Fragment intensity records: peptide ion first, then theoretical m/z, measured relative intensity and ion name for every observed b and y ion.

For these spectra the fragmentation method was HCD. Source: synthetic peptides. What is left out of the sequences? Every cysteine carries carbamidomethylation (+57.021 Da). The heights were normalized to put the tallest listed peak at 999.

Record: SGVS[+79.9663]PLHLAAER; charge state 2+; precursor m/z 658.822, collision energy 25
175.119 350 y1
244.129 70 b3
304.162 90 y2
348.693 40 y6^2
375.199 360 y3
411.128 300 b4
446.236 589 y4
453.761 569 y8^2
537.261 769 y9^2
559.320 629 y5
586.795 280 y10^2
615.306 210 y11^2
621.264 90 b6
696.379 849 y6
758.323 230 b7
809.463 180 y7
871.407 250 b8
906.516 999 y8
942.444 150 b9
1013.482 60 b10
1073.514 110 y9
1142.524 160 b11

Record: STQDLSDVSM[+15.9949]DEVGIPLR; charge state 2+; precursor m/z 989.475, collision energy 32
175.119 110 y1
189.087 40 b2
317.146 40 b3
385.256 999 y3
432.173 270 b4
498.340 60 y4
545.257 90 b5
555.361 310 y5
632.289 30 b6
654.430 120 y6
747.316 60 b7
783.472 130 y7
846.384 30 b8
898.499 110 y8
1045.535 90 y9
1132.567 440 y10
1231.635 140 y11
1346.662 170 y12
1433.694 320 y13
1546.778 50 y14
1661.805 40 y15

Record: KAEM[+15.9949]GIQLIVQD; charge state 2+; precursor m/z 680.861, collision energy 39
134.045 932 y1
200.139 166 b2
262.103 899 y2
323.665 200 b6^2
329.182 133 b3
361.172 133 y3
387.694 266 b7^2
444.236 100 b8^2
476.217 67 b4
533.239 200 b5
646.323 799 b6
774.381 999 b7
887.466 999 b8
1000.550 300 b9
1099.618 67 b10

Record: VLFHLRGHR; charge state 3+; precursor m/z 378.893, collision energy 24
175.119 70 y1
213.160 60 b2
319.696 30 y5^2
388.225 100 y6^2
461.760 999 y7^2
518.302 609 y8^2

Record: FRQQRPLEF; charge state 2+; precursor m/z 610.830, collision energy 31
166.086 70 y1
295.129 10 y2
304.177 60 b2
358.701 90 b5^2
432.235 20 b3
463.770 20 b7^2
505.266 70 y4
528.291 190 b8^2
537.296 999 y8^2
560.294 20 b4
661.367 40 y5
716.395 30 b5
789.425 40 y6
917.484 160 y7